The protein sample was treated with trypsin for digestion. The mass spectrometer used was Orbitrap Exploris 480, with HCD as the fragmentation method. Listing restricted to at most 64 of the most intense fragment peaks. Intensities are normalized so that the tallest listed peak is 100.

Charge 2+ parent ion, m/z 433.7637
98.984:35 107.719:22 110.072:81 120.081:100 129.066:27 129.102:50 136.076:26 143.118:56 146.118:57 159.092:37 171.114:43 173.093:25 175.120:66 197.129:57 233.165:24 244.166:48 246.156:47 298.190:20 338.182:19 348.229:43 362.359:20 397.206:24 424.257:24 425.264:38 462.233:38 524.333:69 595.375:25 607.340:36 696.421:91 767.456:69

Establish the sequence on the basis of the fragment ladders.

The uncharged mass of the precursor at m/z 433.7637 (2+) is 865.513 Da.

The y ions, taken from the C-terminus, build up from water plus a proton (19.018):
y1 175.120: +156.102 = R
y3 425.264: +250.144 = possibly H + L/I
y4 524.333: +99.069 = V
y5 595.375: +71.042 = A
y6 696.421: +101.046 = T
y7 767.456: +71.035 = A
Remainder from the last y ion to MH+: 99.06 = V

Reading, N- to C-terminus: VATAV[250.144]R (unresolved stretches are given as masses).

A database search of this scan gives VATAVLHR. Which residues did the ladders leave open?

- LH: calculated 250.143, observed 250.144
The whole peptide comes to 865.513 Da, against 865.513 measured.

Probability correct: 99%
Assignments: [(175.12, "y1"), (425.26, "y3"), (524.33, "y4"), (595.38, "y5"), (298.19, "y5++"), (696.42, "y6"), (767.46, "y7"), (171.11, "b2"), (424.26, "b5-H2O"), (143.12, "a2"), (244.17, "a3"), (173.09, "int(AT)"), (110.07, "imm H")]